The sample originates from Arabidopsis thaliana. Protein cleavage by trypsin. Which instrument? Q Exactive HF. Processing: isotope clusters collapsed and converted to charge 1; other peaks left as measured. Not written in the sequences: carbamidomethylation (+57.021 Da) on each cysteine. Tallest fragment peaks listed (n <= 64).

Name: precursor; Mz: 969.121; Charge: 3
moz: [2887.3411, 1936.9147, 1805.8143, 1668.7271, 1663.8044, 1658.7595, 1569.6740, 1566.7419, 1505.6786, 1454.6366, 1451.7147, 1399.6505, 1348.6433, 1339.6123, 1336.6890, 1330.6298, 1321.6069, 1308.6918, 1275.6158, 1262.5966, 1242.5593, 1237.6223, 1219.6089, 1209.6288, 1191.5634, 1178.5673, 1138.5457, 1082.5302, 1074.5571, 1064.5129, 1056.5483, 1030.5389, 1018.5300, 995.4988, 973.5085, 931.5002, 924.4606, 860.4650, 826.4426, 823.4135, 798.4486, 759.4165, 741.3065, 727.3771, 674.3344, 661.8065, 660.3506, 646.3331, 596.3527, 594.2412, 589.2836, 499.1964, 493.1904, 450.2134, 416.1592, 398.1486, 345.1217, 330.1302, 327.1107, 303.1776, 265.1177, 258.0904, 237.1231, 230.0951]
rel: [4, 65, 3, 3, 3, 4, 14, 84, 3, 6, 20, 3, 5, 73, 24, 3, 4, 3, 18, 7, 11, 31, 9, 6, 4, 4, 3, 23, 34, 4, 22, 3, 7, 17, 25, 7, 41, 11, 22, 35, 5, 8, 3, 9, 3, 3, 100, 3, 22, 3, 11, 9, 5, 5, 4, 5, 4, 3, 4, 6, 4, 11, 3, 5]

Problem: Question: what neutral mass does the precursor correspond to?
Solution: 2904.341 Da [(m/z − 1.00728) × 3].

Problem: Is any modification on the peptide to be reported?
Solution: Yes, as follows: oxidation on M22.

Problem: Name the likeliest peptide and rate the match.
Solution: VVDREQVFTYVDDPCSATYPLM(ox)QR - 99%

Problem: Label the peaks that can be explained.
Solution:
303.1776,y2
450.2134,y3
660.3506,y5
823.4135,y6
924.4606,y7
995.4988,y8
1082.5302,y9
1242.5593,y10
1339.6123,y11
1454.6366,y12
1569.6740,y13
1668.7271,y14
727.3771,b6
826.4426,b7
973.5085,b8
1074.5571,b9
1237.6223,b10
1336.6890,b11
1451.7147,b12
1566.7419,b13
1663.8044,b14
596.3527,y5-CH4SO
759.4165,y6-CH4SO
860.4650,y7-CH4SO
931.5002,y8-CH4SO
1018.5300,y9-CH4SO
1064.5129,y9-H2O
1178.5673,y10-CH4SO
1275.6158,y11-CH4SO
1321.6069,y11-H2O
1505.6786,y13-CH4SO
1056.5483,b9-H2O
1219.6089,b10-H2O
1805.8143,b15-H2O
798.4486,a7
1209.6288,a10
1308.6918,a11
230.0951,PC-CO internal
237.1231,TY-CO internal
258.0904,PC internal
265.1177,TY internal
327.1107,PCS-H2O internal
330.1302,VDD internal
345.1217,PCS internal
416.1592,PCSA internal
493.1904,YVDD internal